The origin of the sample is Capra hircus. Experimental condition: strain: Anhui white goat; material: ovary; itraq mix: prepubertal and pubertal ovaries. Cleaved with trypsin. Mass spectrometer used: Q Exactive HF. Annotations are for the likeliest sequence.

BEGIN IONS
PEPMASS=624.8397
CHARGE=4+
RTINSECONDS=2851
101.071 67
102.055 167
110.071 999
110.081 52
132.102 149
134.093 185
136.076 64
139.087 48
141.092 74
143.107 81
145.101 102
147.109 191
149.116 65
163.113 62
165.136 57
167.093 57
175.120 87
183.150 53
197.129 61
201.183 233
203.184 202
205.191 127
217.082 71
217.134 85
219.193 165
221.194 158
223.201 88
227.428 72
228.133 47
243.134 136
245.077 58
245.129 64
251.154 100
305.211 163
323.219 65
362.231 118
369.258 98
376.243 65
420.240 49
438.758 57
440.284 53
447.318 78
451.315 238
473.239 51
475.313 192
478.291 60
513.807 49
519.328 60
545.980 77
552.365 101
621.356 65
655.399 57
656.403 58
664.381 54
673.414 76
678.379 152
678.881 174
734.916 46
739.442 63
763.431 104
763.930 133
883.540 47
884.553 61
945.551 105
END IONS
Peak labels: 132.10 (y1) | 369.26 (b1++) | 478.29 (b3++) | 513.81 (b4++) | 621.36 (b7++) | 678.38 (b8++) | 734.92 (b9++) | 763.43 (b10++) | 243.13 (y2-H2O) | 473.24 (internal-PFID) | 102.06 (imm E) | 110.07 (imm H) | 305.21 (cleaved tag) | 678.88 (b8++ iso1) | 763.93 (b10++ iso1)
Proposed sequence: (+304.21)-K(+304.21)SMAASGNLGHTPFIDEL
Certainty: high
Modified residues: an iTRAQ 8-plex tag on the N-terminus and an iTRAQ 8-plex tag on K1
Elemental formula: C96[13C]14H178N28[15N]2O33S
Precursor error: -0.3 ppm
Backbone bonds with an ion: 8 of 17
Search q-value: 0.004
Observed mass: 2495.330 Da
Order not shown by the fragments: S2-M3, A5-G7, H11-E17